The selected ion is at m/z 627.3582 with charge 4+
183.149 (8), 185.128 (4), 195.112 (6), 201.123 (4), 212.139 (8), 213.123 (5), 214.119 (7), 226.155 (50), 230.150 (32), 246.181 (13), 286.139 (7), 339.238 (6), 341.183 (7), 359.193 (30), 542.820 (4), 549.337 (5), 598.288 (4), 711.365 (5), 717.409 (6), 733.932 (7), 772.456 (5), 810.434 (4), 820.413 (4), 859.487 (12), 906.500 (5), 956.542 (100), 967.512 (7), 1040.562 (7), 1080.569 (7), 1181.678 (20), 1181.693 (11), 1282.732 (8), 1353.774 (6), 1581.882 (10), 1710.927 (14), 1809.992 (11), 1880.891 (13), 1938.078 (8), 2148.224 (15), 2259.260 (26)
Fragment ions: 246.18 -> y2 | 772.46 -> y7 | 859.49 -> y8 | 956.54 -> y9 | 542.82 -> y10(2+) | 1181.69 -> y11 | 1282.73 -> y12 | 1353.77 -> y13 | 733.93 -> y14(2+) | 1581.88 -> y15 | 1710.93 -> y16 | 1809.99 -> y17 | 1938.08 -> y18 | 2148.22 -> y20 | 230.15 -> b2 | 359.19 -> b3 | 1040.56 -> b9 | 2259.26 -> y21-H2O | 212.14 -> b2-H2O | 213.12 -> b2-NH3 | 341.18 -> b3-H2O | 185.13 -> internal-IA | 226.16 -> internal-PK | 339.24 -> internal-PLK
Likeliest peptide: TKEPLKVEDIATPKPSGEQVLVK
Confidence in the match: confident, 99%
Modified residues: none
Molecular formula: C112H192N28O36
Calculated mass: 2505.4054 Da
Explained intensity: 78%
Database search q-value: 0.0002
Source protein: NAD-dependent alcohol dehydrogenase (adh2, A0A060HK42)
Position in protein: 12-34
Species: Nitrososphaera viennensis
Observed mass: 2505.404 Da

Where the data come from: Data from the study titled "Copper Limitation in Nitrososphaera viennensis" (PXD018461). The sample was sourced from Nitrososphaera viennensis EN76. Cleaved with trypsin. Spectra were acquired on Q Exactive Plus. Note that fragments of known charge are reported as if singly charged.